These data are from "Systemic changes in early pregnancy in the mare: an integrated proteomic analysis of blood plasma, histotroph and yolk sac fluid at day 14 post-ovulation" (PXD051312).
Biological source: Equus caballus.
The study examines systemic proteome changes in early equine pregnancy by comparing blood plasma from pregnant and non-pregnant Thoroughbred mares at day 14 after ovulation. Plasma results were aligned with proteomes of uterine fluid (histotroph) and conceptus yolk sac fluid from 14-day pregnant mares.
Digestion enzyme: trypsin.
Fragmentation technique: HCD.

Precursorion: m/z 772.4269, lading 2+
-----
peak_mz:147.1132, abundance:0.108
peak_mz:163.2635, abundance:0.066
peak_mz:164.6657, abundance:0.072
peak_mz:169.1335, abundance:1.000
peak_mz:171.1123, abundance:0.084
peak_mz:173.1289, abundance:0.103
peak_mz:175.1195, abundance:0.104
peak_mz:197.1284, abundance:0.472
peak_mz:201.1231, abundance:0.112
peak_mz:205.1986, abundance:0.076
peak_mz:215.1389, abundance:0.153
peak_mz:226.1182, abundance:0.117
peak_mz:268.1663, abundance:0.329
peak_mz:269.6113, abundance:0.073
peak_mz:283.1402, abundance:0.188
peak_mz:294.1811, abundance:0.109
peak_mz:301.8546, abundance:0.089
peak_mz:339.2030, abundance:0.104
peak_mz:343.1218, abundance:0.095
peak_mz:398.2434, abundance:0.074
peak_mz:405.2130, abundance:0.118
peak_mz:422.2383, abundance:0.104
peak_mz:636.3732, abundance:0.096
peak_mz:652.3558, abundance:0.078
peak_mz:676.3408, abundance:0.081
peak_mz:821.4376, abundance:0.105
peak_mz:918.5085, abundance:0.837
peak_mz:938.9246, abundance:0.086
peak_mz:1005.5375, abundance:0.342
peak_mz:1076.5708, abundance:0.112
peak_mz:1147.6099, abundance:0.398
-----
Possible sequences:
1. LSPVAASPGQTLQFK, confident, 99%
Modified residues: none
Calculated monoisotopic mass: 1542.8406 Da
Error: -0.9 ppm
Residues whose order the peaks leave open: L1-S2, P3-V4, G9-Q10, T11-L12
Fragment annotation:
* 147.1132 = y1
* 169.1335 = int(PV-CO)
* 171.1123 = int(VA)
* 173.1289 = a2
* 197.1284 = int(PV)
* 201.1231 = b2
* 215.1389 = int(TL)
* 268.1663 = int(PVA)
* 283.1402 = int(PGQ)
* 294.1811 = y2
* 339.2030 = int(PVAA)
* 405.2130 = y3-NH3
* 422.2383 = y3
* 636.3732 = y5
* 821.4376 = y7
* 918.5085 = y8
* 1005.5375 = y9
* 1076.5708 = y10
* 1147.6099 = y11